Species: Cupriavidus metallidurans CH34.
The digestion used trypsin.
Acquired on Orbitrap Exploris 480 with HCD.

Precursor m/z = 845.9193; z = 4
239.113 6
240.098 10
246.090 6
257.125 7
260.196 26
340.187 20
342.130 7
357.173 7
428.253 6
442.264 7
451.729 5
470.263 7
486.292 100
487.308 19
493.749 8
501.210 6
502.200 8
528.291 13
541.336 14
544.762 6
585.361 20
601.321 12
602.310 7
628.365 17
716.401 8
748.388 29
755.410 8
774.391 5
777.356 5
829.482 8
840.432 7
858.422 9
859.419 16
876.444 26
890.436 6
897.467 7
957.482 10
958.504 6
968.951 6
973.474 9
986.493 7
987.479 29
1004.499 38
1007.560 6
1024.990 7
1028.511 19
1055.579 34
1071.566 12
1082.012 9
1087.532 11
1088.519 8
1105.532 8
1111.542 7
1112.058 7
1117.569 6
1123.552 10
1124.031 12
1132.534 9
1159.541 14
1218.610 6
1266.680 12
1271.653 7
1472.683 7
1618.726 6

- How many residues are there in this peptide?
  The peptide has 31 residues.

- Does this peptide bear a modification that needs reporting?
  No modification to report.

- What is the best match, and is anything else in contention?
    VKEAISPDGMMPTDGPHTALNTLQQFDPELK, 99%

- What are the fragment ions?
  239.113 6 int HT
240.098 10 none
246.090 6 none
257.125 7 int QQ
260.196 26 y2
340.187 20 b3-NH3
342.130 7 int DPE
357.173 7 none
428.253 6 b4
442.264 7 int KEAI
451.729 5 none
470.263 7 none
486.292 100 y4
487.308 19 none
493.749 8 y8-H2O^2
501.210 6 none
502.200 8 none
528.291 13 none
541.336 14 b5
544.762 6 none
585.361 20 none
601.321 12 y5
602.310 7 none
628.365 17 b6
716.401 8 none
748.388 29 y6
755.410 8 none
774.391 5 none
777.356 5 none
829.482 8 none
840.432 7 b8
858.422 9 y7-H2O
859.419 16 y7-NH3
876.444 26 y7
890.436 6 none
897.467 7 b9
957.482 10 none
958.504 6 none
968.951 6 none
973.474 9 none
986.493 7 y8-H2O
987.479 29 y8-NH3
1004.499 38 y8
1007.560 6 none
1024.990 7 b20^2
1028.511 19 b10
1055.579 34 none
1071.566 12 none
1082.012 9 b21^2
1087.532 11 none
1088.519 8 none
1105.532 8 none
1111.542 7 y20^2
1112.058 7 none
1117.569 6 y9
1123.552 10 b22-H2O^2
1124.031 12 b22-NH3^2
1132.534 9 b22^2
1159.541 14 b11
1218.610 6 none
1266.680 12 none
1271.653 7 none
1472.683 7 b14
1618.726 6 none
Probable co-eluting peptide: MADKPLVM[+15.9949]ALANPNPEIMPELVK/3 at m/z 846.45, with y5 585.36, y6 716.40, b7 755.41, y7 829.48, y9 1055.58, y11 1266.68, b12 1271.65